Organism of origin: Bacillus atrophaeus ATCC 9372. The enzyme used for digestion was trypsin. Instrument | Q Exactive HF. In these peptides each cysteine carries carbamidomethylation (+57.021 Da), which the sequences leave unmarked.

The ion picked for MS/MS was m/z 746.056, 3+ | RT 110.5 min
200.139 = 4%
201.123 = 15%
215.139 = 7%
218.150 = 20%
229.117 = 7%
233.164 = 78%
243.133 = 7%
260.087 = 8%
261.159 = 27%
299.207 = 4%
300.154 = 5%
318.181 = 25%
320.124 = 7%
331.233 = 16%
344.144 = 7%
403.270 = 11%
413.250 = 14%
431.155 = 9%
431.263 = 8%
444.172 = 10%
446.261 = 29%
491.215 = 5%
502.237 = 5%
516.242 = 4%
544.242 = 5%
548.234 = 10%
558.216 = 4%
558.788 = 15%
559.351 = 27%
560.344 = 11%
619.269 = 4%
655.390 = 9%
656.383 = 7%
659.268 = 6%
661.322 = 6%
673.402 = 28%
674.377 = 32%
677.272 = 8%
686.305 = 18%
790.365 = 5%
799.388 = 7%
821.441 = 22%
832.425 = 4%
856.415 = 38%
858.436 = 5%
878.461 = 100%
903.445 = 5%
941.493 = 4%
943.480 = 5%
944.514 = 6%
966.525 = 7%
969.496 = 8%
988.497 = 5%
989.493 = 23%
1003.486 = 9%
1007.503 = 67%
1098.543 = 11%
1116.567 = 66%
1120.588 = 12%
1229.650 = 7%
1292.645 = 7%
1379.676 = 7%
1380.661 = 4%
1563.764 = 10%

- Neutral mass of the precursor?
  Neutral mass = 3 × (m/z − 1.00728) = 2235.146 Da.

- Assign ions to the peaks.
  218.150  y2
331.233  y3
446.261  y4
674.377  y6
821.441  y7
878.461  y8
1007.503  y9
1120.588  y10
1292.645  y12
1379.676  y13
1563.764  y15
903.445  y17²⁺
988.497  y19²⁺
261.159  b2
318.181  b3
431.263  b4
673.402  b6
944.514  b9
1116.567  b11
558.788  b11²⁺
1229.650  b12
200.139  y2-H2O
201.123  y2-NH3
989.493  y9-H2O
413.250  b4-H2O
655.390  b6-H2O
233.164  a2
403.270  a4
215.139  internal IE-CO
229.117  internal DI
243.133  internal IE
260.087  internal SGD
299.207  internal GLK
300.154  internal IEG
320.124  internal GFD
344.144  internal DID
444.172  internal PSSGD
491.215  internal FDID

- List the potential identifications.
  LFGLKNPSSGDIEGFDIDIAK
Reliability: confident, 99%

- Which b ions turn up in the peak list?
  b2, b3, b4, b6, b9, b11 and b12.

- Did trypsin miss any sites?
  Cleavage did not occur after K5; the total is 1.

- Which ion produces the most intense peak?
  The peak at m/z 878.461 comes from y8, that is, the last 8 residues (GFDIDIAK), charge 1+.

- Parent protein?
  Glutamine ABC transporter (Glutamine-binding lipoprotein) (BATR1942_11435, A0ABM5LZH1), residues 60 to 80.